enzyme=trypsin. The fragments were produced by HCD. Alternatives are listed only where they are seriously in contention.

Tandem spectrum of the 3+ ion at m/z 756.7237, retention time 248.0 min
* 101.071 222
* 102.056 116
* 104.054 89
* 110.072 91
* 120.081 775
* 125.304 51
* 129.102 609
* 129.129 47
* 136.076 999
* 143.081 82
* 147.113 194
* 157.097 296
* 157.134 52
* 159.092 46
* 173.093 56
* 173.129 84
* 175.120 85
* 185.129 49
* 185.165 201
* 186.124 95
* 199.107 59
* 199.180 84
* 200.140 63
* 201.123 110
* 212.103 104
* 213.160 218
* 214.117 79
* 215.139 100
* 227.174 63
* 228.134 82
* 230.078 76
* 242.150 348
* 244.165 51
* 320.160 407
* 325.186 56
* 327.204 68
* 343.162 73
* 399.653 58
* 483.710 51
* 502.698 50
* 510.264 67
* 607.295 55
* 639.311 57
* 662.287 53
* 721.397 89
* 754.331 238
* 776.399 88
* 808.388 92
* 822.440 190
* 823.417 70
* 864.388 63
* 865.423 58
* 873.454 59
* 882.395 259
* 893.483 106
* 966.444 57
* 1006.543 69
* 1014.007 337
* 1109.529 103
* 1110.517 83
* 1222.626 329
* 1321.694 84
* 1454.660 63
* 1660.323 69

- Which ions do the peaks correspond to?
  y1 (175.120) | y4 (510.264) | y5 (639.311) | y6 (754.331) | y7 (882.395) | y9 (1109.529) | y10 (1222.626) | y11 (1321.694) | b1 (157.097) | b2 (320.160) | y7-H2O (864.388) | y14-H2O 2+ (823.417) | a1 (129.102) | int. TA (173.093) | int. LV-CO (185.165) | int. NL-CO (200.140) | int. LV (213.160) | int. LT (215.139) | int. NL (228.134) | int. DN (230.078) | int. LQ (242.150) | int. NLV (327.204) | int. DNL (343.162) | immonium Q (101.071) | immonium E (102.056) | immonium F (120.081) | immonium Y (136.076)

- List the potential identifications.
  {"[Carbamyl]-IYLTADNLVLNLQDESFTR": 0.99}

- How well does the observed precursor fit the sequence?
  m/z calculated: 756.7217. Resulting error: +2.6 ppm.

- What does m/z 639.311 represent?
  Ion y5 is the peak at m/z 639.311: the last 5 residues (ESFTR), charge 1+.

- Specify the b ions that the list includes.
  b1 and b2.

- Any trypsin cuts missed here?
  None.